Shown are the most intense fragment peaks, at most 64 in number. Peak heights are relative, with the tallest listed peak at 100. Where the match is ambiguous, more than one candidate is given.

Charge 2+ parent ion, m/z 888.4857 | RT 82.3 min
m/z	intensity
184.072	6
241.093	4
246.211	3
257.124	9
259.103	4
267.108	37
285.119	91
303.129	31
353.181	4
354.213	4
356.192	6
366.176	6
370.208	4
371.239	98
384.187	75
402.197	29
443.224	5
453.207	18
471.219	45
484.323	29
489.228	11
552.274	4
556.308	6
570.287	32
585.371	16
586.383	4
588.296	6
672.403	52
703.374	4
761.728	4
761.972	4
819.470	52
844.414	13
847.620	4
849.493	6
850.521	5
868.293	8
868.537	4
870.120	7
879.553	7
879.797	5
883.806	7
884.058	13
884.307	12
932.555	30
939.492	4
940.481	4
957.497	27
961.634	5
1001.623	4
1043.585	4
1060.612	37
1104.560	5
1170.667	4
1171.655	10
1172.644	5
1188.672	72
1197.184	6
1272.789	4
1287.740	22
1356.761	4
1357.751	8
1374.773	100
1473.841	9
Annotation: [(184.072, "b2-H2O+"), (257.124, "int. QQ"), (285.119, "b3-H2O+"), (303.129, "b3+"), (354.213, "y3-NH3+"), (356.192, "int. VQQ"), (370.208, "int. QQL"), (371.239, "y3+"), (384.187, "b4-H2O+"), (402.197, "b4+"), (443.224, "int. SVQQ"), (471.219, "b5-H2O+"), (484.323, "y4+"), (489.228, "b5+"), (570.287, "b6-H2O+"), (585.371, "y5+"), (588.296, "b6+"), (672.403, "y6+"), (819.470, "y7+"), (844.414, "b8+"), (932.555, "y8+"), (939.492, "b9-H2O+"), (957.497, "b9+"), (1043.585, "y9-NH3+"), (1060.612, "y9+"), (1104.560, "b10+"), (1170.667, "y10-H2O+"), (1171.655, "y10-NH3+"), (1188.672, "y10+"), (1287.740, "y11+"), (1356.761, "y12-H2O+"), (1357.751, "y12-NH3+"), (1374.773, "y12+"), (1473.841, "y13+")]
Candidate sequences:
1. (+43.01)-GTTVSVQQLFSTLPVR (prob. 0.99)
Formula: C78H130N22O25 | Calculated monoisotopic mass: 1774.9577 Da | Precursor error: -0.5 ppm | Explained intensity: 82% | Protein's organism: Homo sapiens

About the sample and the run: Sample origin: Homo sapiens. Recorded for this sample: strain: BT-474; material: cultured breast cancer cells; extract: full proteome, hydrophilic strong anion exchange fractionation; fraction: 1. The proteins were cleaved with trypsin. Note that fragmentation was by HCD.